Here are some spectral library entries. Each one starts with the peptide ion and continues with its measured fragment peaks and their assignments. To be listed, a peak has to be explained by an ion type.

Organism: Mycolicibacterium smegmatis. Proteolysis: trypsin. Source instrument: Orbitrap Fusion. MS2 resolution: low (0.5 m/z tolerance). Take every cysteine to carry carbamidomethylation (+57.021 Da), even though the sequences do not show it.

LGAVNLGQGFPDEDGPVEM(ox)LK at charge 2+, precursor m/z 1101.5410
129.1 317 y1-H2O
171.1 195 b2
242.2 247 b3
313.2 473 a4
407.3 182 y3
438.3 351 b5-NH3
455.2 348 b5
536.4 196 y4
540.4 240 a6
551.3 267 b6-NH3
608.2 171 b7-NH3
623.6 279 y11 2+
625.3 193 b7
725.5 345 y13 2+ or a8
789.4 576 y7
904.5 201 y8
957.6 277 b10
1092.7 230 precursor-H2O 2+
1245.6 999 y11
1246.6 248 y11 iso1
1281.8 189 b13-NH3
Assignment confidence: 0.99

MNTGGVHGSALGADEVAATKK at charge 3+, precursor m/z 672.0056
129.1 784 y1-H2O
147.1 152 y1
229.1 194 b2-NH3
246.1 533 b2
257.1 162 y2-H2O
275.2 284 y2
376.2 405 y3
431.3 154 y8 2+
447.3 564 y4
466.9 256 y9 2+
495.2 155 y10 2+
518.4 999 y5
519.3 227 y5 iso1
543.2 154 b6-NH3
617.4 740 y6
635.0 147 b14 2+
728.1 634 y15 2+
746.4 418 y7
747.3 151 y7 iso1
834.7 428 y18 2+
861.5 378 y8
885.2 795 y19 2+
895.4 238 b10-NH3
912.5 302 b10
932.7 373 y9
942.3 542 y20 2+
989.6 756 y10
990.5 315 y10 iso1
1025.6 150 b11
1082.6 168 b12
1102.7 165 y11
1317.7 222 y14
1318.7 156 y14 iso1
Assignment confidence: 0.99

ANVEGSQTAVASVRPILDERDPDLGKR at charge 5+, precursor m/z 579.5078
157.1 155 y1-H2O
175.1 486 y1
186.2 754 b2
343.3 156 y3-NH3 or y6 2+
473.4 324 y4
474.4 129 y4 iso1
543.5 999 y9 2+
588.3 92 y5
685.4 174 y6
737.1 365 y20 3+ or b21 3+
791.2 103 b16 2+
Assignment confidence: 0.99